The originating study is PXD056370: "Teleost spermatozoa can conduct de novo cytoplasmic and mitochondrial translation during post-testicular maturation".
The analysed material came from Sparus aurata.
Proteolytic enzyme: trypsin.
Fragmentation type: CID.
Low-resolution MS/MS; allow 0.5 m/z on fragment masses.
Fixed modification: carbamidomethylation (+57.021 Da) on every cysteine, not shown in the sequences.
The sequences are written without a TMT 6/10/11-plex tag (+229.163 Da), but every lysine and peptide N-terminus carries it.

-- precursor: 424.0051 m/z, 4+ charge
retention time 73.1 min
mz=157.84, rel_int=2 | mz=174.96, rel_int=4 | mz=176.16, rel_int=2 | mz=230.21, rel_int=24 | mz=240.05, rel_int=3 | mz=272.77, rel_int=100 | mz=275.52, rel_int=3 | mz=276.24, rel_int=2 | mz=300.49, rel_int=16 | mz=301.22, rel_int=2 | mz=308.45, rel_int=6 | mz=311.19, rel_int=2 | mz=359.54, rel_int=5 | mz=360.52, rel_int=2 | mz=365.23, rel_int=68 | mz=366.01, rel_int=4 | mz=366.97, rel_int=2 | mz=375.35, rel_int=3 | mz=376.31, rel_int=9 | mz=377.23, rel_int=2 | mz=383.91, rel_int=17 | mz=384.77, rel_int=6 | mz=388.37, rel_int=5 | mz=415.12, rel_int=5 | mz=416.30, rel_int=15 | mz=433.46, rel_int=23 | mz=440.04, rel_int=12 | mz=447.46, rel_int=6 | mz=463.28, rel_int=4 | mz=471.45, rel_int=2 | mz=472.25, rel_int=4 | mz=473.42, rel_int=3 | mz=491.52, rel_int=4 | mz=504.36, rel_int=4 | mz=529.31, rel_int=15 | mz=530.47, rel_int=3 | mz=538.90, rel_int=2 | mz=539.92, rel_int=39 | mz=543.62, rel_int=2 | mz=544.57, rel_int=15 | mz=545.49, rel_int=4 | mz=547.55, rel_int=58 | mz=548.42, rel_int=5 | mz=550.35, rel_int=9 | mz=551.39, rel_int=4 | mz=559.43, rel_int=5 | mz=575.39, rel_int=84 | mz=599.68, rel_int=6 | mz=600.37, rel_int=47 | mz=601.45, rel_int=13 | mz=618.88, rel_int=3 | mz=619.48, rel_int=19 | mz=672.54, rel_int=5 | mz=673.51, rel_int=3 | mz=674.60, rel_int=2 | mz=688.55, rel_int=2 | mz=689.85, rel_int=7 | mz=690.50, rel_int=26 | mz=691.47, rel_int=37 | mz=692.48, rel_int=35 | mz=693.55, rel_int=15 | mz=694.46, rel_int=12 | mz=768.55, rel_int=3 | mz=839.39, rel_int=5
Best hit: AEVAPAAPAAAPAK (confidence 99%)
Mods: only the fixed ones
Calculated monoisotopic mass: 1691.9976 Da
Share of listed intensity explained: 48%
Cleavages seen: 9 of 13
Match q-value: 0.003
From protein: Histone H1 (A0A671WNY4)
Location: 2-15
Precursor neutral mass: 1691.991 Da
What each peak is:
m/z 272.77: y3 2+
m/z 575.39: b11 2+
m/z 547.55: y10 2+
m/z 600.37: b4
m/z 539.92: b10 2+
m/z 544.57: y3
m/z 529.31: b3
m/z 601.45: b4 M+1
m/z 376.31: y1
m/z 447.46: y2
m/z 839.39: b7
m/z 545.49: y3 M+1
m/z 463.28: y8 2+
m/z 530.47: b3 M+1
m/z 768.55: b6
m/z 301.22: b1
m/z 377.23: y1 M+1